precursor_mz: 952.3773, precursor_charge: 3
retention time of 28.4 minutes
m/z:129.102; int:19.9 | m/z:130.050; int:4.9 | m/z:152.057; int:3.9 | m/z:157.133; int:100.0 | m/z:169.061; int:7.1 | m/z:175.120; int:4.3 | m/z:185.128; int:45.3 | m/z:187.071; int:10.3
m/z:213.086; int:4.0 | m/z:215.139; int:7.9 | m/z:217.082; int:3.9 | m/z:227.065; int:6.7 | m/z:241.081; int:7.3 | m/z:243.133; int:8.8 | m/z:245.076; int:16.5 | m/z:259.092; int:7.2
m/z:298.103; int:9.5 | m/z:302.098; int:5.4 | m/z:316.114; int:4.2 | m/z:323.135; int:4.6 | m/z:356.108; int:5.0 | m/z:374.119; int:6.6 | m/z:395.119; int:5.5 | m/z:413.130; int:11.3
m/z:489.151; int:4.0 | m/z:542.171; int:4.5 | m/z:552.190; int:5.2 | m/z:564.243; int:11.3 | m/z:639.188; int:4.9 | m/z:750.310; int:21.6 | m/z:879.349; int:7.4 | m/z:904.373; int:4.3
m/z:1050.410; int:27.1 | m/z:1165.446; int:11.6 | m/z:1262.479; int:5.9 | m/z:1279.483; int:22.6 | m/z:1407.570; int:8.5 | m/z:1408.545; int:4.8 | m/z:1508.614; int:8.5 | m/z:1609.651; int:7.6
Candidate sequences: {"ALEGEDEDEEETTKNDGNEGERMEE": "strong, 90%"}
Calculated monoisotopic mass: 2854.1207 Da | Precursor mass error: -3.7 ppm | Intensity explained: 81% | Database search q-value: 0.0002 | Measured neutral mass: 2854.110 Da
Peak assignments:
130.050 → y1-H2O+
157.133 → a2+
169.061 → internal-EG-H2O
185.128 → b2+
187.071 → internal-EG
215.139 → internal-LE-CO
217.082 → internal-ED-CO
227.065 → internal-ED-H2O
243.133 → internal-LE
245.076 → internal-ED
259.092 → y2-H2O+
298.103 → internal-EGE-H2O
302.098 → internal-GED
316.114 → internal-EGE
356.108 → internal-EDE-H2O
374.119 → internal-EDE
564.243 → y4+
750.310 → y6+
879.349 → y7+
1050.410 → y9+
1165.446 → y10+
1262.479 → y11-NH3+
1279.483 → y11+
1407.570 → y12+
1508.614 → y13+
1609.651 → y14+

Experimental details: Recorded for this sample: material: conidial surface peptides (trypsin shaving); medium: potato dextrose agar. The peptides come from proteins digested with trypsin. Spectrometer: Q Exactive HF.